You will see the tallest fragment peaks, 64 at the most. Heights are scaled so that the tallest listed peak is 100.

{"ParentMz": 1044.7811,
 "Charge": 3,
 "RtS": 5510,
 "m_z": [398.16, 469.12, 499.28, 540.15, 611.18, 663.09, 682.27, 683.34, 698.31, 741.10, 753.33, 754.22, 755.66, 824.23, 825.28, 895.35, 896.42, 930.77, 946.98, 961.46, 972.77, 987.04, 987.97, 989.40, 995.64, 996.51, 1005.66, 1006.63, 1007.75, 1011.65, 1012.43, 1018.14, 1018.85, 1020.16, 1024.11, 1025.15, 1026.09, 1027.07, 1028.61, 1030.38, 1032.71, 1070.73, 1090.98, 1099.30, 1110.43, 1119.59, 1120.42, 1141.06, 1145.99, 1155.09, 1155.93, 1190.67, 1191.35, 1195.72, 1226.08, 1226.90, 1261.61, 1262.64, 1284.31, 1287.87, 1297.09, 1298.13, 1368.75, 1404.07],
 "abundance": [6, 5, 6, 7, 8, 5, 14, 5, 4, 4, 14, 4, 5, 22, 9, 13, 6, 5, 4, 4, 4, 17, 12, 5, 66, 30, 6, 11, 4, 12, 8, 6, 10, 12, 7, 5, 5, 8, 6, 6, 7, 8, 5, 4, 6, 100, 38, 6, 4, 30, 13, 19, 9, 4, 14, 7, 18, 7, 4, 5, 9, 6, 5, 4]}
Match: (+42.01)-AAAAAAAAAAAAGDSDS(+79.97)WDADTFSMEDPVRK [possible] or (+42.01)-AAAAAAAAAAAAGDS(+79.97)DSWDADTFSMEDPVRK [possible]
Same sequence; the site is what is uncertain.
From protein: Eukaryotic translation initiation factor 3 subunit J-B (Eif3j2, Q66JS6)
Protein's organism: Mus musculus
Neutral mass: 3131.321 Da
Annotation (first sequence): 499.28 [y4]; 961.46 [y8]; 698.31 [y12 2+]; 1090.98 [y18 2+]; 1119.59 [y19 2+]; 1155.09 [y20 2+]; 1190.67 [y21 2+]; 1226.08 [y22 2+]; 1261.61 [y23 2+]; 1297.09 [y24 2+]; 398.16 [b5]; 469.12 [b6]; 540.15 [b7]; 611.18 [b8]; 682.27 [b9]; 753.33 [b10]; 824.23 [b11]; 895.35 [b12]; 683.34 [b9 isotope]; 754.22 [b10 isotope]; 825.28 [b11 isotope]; 896.42 [b12 isotope]

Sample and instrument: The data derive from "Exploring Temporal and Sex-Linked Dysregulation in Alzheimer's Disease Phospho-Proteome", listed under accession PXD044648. The sample material stems from Mus musculus. Experimental condition: material: hippocampus; time: 9 months of age; extract: TiO2-enriched phosphopeptides. The protease used was trypsin. Mass spectrometer LTQ Orbitrap Elite, fragmentation CID. Low-resolution MS/MS; allow 0.5 m/z on fragment masses.